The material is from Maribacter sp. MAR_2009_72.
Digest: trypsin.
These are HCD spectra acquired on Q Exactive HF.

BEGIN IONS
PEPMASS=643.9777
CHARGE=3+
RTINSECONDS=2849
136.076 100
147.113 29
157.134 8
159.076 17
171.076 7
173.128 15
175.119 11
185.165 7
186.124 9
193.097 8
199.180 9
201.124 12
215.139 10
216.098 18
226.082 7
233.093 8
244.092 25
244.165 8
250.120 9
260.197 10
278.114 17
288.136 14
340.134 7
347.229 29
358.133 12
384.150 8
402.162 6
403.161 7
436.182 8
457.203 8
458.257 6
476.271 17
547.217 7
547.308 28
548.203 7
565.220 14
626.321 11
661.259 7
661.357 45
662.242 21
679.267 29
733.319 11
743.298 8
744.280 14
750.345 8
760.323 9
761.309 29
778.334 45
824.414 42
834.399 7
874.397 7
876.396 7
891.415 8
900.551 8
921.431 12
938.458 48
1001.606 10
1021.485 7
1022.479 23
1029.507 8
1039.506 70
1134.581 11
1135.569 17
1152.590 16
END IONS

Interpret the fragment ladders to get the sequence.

Given a precursor m/z of 643.9777 and a charge of 3+, the neutral mass equals 1928.911 Da.

y series, read from the C-terminus, starting from water plus a proton (19.018):
y1 147.113: +128.095 = K
y2 260.197: +113.084 = L/I
y3 347.229: +87.032 = S
y4 476.271: +129.042 = E
y5 547.308: +71.037 = A
y6 661.357: +114.049 = N
y7 824.414: +163.057 = Y
y8 938.458: +114.044 = N
y9 1039.506: +101.048 = T
y10 1152.590: +113.084 = L/I
Delta mass, final y ion to intact peptide (MH+): 777.33 = a gap, not read here

Reading from the N-terminal end, the b series starts at a proton (1.007):
b2 159.076: +158.069 = possibly A + S, or G + T (order not shown)
b4 436.182: +277.106 = possibly N + Y (order not shown)
b5 565.220: +129.038 = E
b6 679.267: +114.047 = N
b7 778.334: +99.067 = V
b8 891.415: +113.081 = L/I

Result: <gap 158.069><gap 277.106>ENVLTNYNAESLK, incomplete where a mass is shown. Any L could be I.

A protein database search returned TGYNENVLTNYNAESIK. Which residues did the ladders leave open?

158.069 Da is TG, whose residues add up to 158.069.
277.106 Da is YN, whose residues add up to 277.106.
The whole peptide comes to 1928.912 Da, against 1928.911 measured.

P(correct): 99%
Peaks accounted for: Imm-Y (136.076), y1 (147.113), b2 (159.076), SI-CO internal (173.128), SI internal (201.124), LT internal (215.139), TN internal (216.098), NE-H2O internal (226.082), NE internal (244.092), YN-CO internal (250.120), y2 (260.197), YN internal (278.114), y3 (347.229), NEN internal (358.133), NAES internal (402.162), b4 (436.182), NENV internal (457.203), y4-H2O (458.257), y4 (476.271), b5-H2O (547.217), y5 (547.308), b5-NH3 (548.203), b5 (565.220), b6-H2O (661.259), y6 (661.357), b6-NH3 (662.242), b6 (679.267), a7 (750.345), b7-H2O (760.323), b7-NH3 (761.309), b7 (778.334), y7 (824.414), b8-NH3 (874.397), b8 (891.415), y8-NH3 (921.431), y8 (938.458), y9-H2O (1021.485), y9-NH3 (1022.479), y9 (1039.506), y10-H2O (1134.581), y10-NH3 (1135.569), y10 (1152.590)